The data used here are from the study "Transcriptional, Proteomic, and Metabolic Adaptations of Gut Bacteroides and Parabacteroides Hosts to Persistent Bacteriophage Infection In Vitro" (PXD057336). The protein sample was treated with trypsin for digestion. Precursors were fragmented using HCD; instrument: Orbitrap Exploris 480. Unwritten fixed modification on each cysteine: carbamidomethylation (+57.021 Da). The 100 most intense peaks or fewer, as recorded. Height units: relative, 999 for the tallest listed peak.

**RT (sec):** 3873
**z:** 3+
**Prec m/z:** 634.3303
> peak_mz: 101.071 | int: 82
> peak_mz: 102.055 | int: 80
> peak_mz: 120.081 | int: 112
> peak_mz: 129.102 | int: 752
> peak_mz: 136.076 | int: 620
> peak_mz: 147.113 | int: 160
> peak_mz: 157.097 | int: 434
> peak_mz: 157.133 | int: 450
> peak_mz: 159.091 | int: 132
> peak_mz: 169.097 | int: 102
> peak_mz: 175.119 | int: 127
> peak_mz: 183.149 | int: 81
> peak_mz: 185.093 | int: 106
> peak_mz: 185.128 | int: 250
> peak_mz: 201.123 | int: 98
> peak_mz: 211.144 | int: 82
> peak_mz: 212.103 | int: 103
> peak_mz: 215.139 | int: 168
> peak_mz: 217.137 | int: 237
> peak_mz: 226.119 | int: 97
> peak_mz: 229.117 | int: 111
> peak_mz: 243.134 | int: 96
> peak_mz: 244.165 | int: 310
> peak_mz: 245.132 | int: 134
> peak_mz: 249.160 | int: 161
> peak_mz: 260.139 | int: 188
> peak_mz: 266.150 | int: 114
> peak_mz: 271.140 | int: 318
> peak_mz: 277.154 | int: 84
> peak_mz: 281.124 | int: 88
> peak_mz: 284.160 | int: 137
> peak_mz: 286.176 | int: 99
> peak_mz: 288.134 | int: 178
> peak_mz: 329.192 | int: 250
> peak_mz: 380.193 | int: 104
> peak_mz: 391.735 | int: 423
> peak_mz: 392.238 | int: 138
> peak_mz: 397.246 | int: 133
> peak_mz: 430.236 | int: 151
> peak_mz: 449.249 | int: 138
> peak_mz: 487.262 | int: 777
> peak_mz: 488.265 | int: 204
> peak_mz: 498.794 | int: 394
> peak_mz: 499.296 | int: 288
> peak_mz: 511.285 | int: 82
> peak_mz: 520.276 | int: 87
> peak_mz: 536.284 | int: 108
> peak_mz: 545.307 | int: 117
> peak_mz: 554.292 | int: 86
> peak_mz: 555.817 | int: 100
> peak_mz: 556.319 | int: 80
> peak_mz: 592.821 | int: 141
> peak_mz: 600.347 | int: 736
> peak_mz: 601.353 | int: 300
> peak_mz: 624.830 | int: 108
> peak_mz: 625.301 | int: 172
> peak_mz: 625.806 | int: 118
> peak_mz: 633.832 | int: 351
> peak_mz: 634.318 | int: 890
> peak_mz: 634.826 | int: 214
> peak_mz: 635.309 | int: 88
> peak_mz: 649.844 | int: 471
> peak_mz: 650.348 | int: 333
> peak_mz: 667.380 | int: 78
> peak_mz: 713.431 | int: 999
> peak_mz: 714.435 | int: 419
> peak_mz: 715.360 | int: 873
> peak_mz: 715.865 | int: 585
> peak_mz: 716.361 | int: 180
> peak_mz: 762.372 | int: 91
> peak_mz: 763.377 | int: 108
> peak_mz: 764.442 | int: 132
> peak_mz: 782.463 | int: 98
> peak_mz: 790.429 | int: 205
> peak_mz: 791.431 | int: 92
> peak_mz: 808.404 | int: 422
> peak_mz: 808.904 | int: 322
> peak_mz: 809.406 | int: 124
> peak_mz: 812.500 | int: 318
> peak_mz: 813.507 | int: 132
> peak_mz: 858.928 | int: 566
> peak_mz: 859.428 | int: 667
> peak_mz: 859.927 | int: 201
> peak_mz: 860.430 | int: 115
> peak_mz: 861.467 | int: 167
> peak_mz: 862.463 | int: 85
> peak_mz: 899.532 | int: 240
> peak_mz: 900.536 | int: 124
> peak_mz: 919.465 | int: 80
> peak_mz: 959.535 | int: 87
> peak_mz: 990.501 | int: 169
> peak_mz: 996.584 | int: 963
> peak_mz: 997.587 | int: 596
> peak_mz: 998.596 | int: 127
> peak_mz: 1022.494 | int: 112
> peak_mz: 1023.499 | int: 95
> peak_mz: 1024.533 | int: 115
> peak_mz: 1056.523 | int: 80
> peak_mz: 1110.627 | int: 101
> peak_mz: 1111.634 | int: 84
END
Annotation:
y1: 175.119
y7: 782.463
y7++: 391.735
y8++: 449.249
y11++: 592.821
y12++: 649.844
y14++: 808.404
y15++: 858.928
b2: 185.128
b3: 286.176
a2: 157.133
W immonium: 159.091
y7++ isotope: 392.238
y12++ isotope: 650.348
y14++ isotope: 808.904
y14++ 2nd isotope: 809.406
y15++ isotope: 859.428
y15++ 2nd isotope: 859.927
y15++ 3rd isotope: 860.430
Proposed sequence: AITWMNSTVN[Deamidated]GRPVTPR
Chance of being right: 0.99
Could also be: none close
Theoretical neutral mass: 1899.9625 Da | Explained intensity: 22% | Measured neutral mass: 1899.969 Da